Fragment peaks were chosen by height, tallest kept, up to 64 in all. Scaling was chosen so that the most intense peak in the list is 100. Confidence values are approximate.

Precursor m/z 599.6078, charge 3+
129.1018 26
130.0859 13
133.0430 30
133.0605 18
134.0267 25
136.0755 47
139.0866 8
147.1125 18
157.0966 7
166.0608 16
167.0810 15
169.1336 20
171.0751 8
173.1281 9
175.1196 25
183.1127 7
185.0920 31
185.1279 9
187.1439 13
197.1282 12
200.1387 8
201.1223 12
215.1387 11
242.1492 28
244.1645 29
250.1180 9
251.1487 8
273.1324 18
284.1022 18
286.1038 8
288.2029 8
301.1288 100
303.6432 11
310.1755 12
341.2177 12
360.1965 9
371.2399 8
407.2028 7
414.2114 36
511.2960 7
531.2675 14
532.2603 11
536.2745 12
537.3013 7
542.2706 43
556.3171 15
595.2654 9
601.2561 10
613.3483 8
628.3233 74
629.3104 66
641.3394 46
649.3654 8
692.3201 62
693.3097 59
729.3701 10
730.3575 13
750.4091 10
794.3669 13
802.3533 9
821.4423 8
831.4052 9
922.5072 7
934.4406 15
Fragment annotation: 175.1196 y1, 288.2029 y2, 595.2654 y4, 692.3201 y5, 301.1288 b2, 414.2114 b3, 542.2706 b4, 641.3394 b5, 371.2399 y3-CH4SO, 531.2675 y4-CH4SO, 628.3233 y5-CH4SO, 729.3701 y6-CH4SO, 802.3533 b13-H2O++, 273.1324 a2, 613.3483 a5, 341.2177 internal-IQV, 133.0430 C(cam) immonium, 136.0755 Y immonium
Suggested sequence: YHIQVC(cam)TTTPC(cam)M(ox)LR with an M+1 precursor
Probability correct: 20%
Could also be: YHIQ(deam)VC(cam)TTTPC(cam)M(ox)LR 10%
Neutral mass: 1795.802 Da (M+1 peak)

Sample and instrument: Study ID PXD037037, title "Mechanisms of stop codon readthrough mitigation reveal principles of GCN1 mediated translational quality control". Species listed for the study: Caenorhabditis elegans and Homo sapiens. Digestion was done with trypsin. MS2 spectra: HCD, acquired on Q Exactive HF.